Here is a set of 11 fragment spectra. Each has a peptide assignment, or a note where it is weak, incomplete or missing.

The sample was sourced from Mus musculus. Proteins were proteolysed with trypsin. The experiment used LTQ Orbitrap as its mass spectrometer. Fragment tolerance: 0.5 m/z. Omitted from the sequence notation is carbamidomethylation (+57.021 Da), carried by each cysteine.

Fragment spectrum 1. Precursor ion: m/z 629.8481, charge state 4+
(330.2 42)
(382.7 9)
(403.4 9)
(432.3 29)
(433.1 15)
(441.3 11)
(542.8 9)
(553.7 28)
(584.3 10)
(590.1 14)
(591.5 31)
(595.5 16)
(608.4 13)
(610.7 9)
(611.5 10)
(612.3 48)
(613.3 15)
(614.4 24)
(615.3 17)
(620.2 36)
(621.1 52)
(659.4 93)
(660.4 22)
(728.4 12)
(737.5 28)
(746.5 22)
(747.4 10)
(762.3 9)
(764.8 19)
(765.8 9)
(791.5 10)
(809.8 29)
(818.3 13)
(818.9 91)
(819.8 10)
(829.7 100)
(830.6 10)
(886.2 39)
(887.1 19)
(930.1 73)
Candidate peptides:
* IRVIAQTVYGAKDIELSPEAQSK | 0.90
Cleavages seen: 4 of 22 | Order not fixed by the main ion series: I1-V8, Y9-E15, P18-K23
Matched peaks: y(6)++ (330.2) | b(8)++ (441.3) | b(15)+++ or b(5)+ (553.7) | b(16)+++ (591.5) | b(17)+++ (620.2) | y(6)+ (659.4) | y(6)+ isotope (660.4) | y(7)+ (746.5) | y(7)+ isotope (747.4) | y(15)++ (818.3) | b(15)++ (829.7) | b(16)++ (886.2)

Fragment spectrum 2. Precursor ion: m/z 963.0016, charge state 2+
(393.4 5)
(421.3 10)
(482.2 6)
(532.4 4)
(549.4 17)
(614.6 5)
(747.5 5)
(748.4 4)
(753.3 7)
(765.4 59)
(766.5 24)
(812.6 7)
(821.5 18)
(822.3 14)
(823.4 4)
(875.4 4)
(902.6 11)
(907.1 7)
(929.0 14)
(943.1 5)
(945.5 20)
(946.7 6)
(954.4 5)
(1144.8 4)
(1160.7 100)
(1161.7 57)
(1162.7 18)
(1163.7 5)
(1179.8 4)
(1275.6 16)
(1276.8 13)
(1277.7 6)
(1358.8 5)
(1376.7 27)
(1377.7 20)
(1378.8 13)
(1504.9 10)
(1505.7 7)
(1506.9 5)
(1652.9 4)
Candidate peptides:
* LGIHKTDPSTLTEEEVR | 0.99
Cleavages seen: 7 of 16 | Order not fixed by the main ion series: L1-I3, P8-T10, T12-R17
Matched peaks: a(4)+ (393.4) | b(4)+ (421.3) | b(5)+ (549.4) | b(7)-H2O+ (747.5) | b(7)+ (765.4) | b(7)+ isotope (766.5) | y(14)-H2O++ (812.6) | y(14)++ (821.5) | y(7)+ (875.4) | y(10)+ (1160.7) | y(10)+ isotope (1161.7) | b(11)+ (1163.7) | y(11)+ (1275.6) | y(11)+ isotope (1276.8) | y(12)-H2O+ (1358.8) | y(12)+ (1376.7) | y(12)+ isotope (1377.7) | y(13)+ or b(14)-H2O+ (1504.9)

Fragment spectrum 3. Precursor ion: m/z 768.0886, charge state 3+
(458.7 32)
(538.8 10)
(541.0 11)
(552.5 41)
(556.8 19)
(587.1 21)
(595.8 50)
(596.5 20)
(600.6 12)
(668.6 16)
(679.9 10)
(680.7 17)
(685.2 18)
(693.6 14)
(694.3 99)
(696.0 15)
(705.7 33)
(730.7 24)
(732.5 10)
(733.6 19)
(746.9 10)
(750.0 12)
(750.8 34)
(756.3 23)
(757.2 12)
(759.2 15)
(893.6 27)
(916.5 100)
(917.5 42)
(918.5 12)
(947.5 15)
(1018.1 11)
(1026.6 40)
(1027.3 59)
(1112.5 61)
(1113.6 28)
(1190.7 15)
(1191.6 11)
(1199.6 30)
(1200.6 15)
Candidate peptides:
* LHCLKLQPLSPVPSDIEISR | 0.90
Cleavages seen: 7 of 19 | Order not fixed by the main ion series: C3-Q7, P8-L9, P11-V12, P13-S14, D15-R20
Matched peaks: y(8)++ (458.7) | b(9)++ (552.5) | y(10)++ (556.8) | b(10)++ (595.8) | y(11)++ or b(16)+++ (600.6) | b(12)++ (694.3) | y(13)++ (705.7) | y(19)+++ (730.7) | y(6)+ (732.5) | b(13)-H2O++ (733.6) | b(7)+ (893.6) | y(8)+ (916.5) | y(8)+ isotope (917.5) | y(18)++ (1026.6) | y(10)+ (1112.5) | y(10)+ isotope (1113.6) | b(10)+ (1190.7) | b(10)+ isotope (1191.6) | y(11)+ (1199.6) | y(11)+ isotope (1200.6)

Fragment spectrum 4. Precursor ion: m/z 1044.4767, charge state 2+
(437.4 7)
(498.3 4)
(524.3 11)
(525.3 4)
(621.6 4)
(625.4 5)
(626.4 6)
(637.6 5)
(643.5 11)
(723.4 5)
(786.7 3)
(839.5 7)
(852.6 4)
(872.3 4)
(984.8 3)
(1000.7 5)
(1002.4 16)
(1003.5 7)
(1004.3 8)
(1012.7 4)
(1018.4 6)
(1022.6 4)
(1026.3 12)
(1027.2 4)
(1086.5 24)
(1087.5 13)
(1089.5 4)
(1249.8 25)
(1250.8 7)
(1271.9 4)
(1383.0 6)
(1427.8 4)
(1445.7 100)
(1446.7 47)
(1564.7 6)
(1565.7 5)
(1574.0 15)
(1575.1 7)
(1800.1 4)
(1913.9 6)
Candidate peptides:
* AQEWQPVYSM[Oxidation]SQLSFDR | 0.99
Cleavages seen: 10 of 16 | Order not fixed by the main ion series: A1-W4, P6-V7, S11-Q12, F15-D16
Matched peaks: y(3)+ (437.4) | b(4)-NH3+ (498.3) | y(4)+ (524.3) | y(4)+ isotope (525.3) | b(5)-NH3+ (626.4) | y(5)+ (637.6) | b(5)+ (643.5) | b(7)+ (839.5) | y(7)+ (852.6) | b(8)+ (1002.4) | b(8)+ isotope (1003.5) | y(9)+ (1086.5) | y(9)+ isotope (1087.5) | b(9)+ (1089.5) | y(10)+ (1249.8) | y(10)+ isotope (1250.8) | y(12)-H2O+ (1427.8) | y(12)+ (1445.7) | y(12)+ isotope (1446.7) | b(13)+ (1564.7) | b(13)+ isotope (1565.7) | y(13)+ (1574.0) | y(13)+ isotope (1575.1) | b(16)+ (1913.9)

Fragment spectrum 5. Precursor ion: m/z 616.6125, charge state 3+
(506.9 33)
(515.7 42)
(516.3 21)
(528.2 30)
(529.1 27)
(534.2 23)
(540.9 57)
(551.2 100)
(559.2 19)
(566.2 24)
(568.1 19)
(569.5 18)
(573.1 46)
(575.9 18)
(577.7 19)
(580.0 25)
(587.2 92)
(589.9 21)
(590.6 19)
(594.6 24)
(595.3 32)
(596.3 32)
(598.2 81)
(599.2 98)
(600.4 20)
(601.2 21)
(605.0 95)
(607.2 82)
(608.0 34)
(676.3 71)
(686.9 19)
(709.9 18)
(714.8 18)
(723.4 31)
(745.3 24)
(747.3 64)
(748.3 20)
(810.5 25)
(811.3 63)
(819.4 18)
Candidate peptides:
* ASAEAREGEEAAAEAEEK | 0.90
Cleavages seen: 6 of 17 | Order not fixed by the main ion series: A1-E4, R6-E10, A13-E14, A15-K18
Matched peaks: b(10)++ (515.7) | b(11)++ (551.2) | y(6)+ (676.3) | b(14)++ (686.9) | y(13)++ (709.9) | y(14)++ (745.3) | y(7)+ (747.3) | y(7)+ isotope (748.3)

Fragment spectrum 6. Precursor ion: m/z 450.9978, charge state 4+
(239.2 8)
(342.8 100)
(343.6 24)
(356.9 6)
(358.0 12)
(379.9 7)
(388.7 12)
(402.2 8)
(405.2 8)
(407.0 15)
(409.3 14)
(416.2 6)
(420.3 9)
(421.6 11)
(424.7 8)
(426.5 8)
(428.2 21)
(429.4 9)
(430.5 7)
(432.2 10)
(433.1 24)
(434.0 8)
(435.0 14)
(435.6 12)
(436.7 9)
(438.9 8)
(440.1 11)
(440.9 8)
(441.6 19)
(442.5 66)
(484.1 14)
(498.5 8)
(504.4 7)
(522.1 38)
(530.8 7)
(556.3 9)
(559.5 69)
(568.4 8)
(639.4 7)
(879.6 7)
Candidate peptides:
* THLSLSHEPDKKGVPR | 0.99
Cleavages seen: 7 of 15 | Order not fixed by the main ion series: T1-H2, S4-S6, E8-D10, G13-R16
Matched peaks: b(2)+ (239.2) | y(9)+++ or y(6)++ (342.8) | b(7)++ (388.7) | y(4)+ (428.2) | y(4)+ isotope (429.4) | y(13)+++ (484.1) | y(9)-H2O++ (504.4) | y(14)+++ (522.1) | y(5)+ (556.3) | b(10)++ (559.5) | b(6)+ (639.4) | y(8)-NH3+ (879.6)

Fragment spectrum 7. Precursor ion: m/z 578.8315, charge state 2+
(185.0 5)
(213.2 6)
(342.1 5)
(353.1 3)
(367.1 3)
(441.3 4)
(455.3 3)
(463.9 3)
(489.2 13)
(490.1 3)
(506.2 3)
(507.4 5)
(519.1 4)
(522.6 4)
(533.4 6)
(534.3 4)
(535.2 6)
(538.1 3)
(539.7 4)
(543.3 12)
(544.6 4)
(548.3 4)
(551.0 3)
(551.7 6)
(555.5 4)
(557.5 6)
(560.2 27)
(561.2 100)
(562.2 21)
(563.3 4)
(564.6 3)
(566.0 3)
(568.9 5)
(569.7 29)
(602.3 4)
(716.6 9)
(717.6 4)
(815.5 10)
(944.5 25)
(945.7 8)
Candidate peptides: no peptide assigned

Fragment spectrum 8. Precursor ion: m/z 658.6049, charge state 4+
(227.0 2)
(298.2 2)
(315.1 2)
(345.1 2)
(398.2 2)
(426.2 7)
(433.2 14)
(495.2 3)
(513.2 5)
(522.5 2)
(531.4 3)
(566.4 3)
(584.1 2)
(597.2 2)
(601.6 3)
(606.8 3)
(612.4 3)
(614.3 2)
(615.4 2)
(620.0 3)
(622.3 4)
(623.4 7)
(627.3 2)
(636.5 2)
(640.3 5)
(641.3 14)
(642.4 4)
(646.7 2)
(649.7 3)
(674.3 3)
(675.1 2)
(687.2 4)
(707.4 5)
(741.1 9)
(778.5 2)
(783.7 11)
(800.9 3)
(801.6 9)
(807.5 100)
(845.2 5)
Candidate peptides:
* VIAQTVYGAKDIELSPEAQSKIDR | 0.95
Cleavages seen: 8 of 23 | Order not fixed by the main ion series: V1-I2, T5-V6, Y7-K10, D11-I12, E13-S15, P16-S20, K21-R24
Matched peaks: y(9)++ (522.5) | y(4)+ (531.4) | b(6)+ (612.4) | y(12)++ (687.2) | y(20)+++ (741.1) | y(21)+++ (783.7) | y(14)++ (800.9) | y(22)+++ (807.5)

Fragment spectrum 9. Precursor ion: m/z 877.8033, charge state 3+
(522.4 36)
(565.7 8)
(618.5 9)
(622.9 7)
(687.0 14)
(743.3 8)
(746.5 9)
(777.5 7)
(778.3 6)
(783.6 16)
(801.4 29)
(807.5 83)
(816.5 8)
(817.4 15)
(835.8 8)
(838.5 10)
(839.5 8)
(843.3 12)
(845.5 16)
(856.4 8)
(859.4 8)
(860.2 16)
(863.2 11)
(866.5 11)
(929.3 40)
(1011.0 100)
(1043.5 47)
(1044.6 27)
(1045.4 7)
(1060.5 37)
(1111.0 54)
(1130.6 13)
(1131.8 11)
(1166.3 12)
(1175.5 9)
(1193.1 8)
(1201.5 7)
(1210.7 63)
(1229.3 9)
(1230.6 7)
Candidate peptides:
* VIAQTVYGAKDIELSPEAQSKIDR | 0.99
Cleavages seen: 14 of 23 | Order not fixed by the main ion series: V1-I2, G8-I12, E13-L14, S20-D23
Matched peaks: y(9)++ (522.4) | y(10)++ (565.7) | y(5)+ (618.5) | y(12)++ (687.0) | y(6)+ (746.5) | y(21)+++ (783.6) | y(14)++ or y(22)-H2O+++ (801.4) | y(22)+++ (807.5) | y(7)+ (817.4) | b(16)++ (843.3) | y(17)++ (929.3) | y(18)++ (1011.0) | y(9)+ (1043.5) | y(9)+ isotope (1044.6) | y(19)++ (1060.5) | y(20)++ (1111.0) | y(10)+ (1130.6) | y(10)+ isotope (1131.8) | b(23)++ (1229.3)

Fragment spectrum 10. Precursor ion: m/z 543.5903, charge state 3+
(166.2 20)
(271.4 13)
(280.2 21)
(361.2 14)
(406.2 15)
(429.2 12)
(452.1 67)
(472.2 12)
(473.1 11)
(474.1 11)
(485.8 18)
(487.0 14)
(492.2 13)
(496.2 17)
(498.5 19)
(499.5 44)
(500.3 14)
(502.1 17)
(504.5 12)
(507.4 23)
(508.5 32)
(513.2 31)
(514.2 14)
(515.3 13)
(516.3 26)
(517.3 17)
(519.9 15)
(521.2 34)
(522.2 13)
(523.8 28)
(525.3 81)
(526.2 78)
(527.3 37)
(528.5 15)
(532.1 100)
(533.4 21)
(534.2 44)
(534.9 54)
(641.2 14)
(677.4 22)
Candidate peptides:
* CDSADLRHDIDRR | 0.35
* something unlisted | 0.65
Matched peaks: y(2)++ (166.2) | y(4)++ (280.2) | y(8)+++ (361.2) | y(6)++ (406.2) | y(3)-NH3+ (429.2) | y(11)+++ (452.1) | b(12)+++ (485.8) | y(11)++ (677.4)

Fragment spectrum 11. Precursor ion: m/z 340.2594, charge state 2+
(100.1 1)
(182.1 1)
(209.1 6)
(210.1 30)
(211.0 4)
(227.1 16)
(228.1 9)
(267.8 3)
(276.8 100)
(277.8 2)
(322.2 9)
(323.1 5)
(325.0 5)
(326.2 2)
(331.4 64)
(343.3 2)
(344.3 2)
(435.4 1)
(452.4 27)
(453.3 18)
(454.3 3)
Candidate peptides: no peptide assigned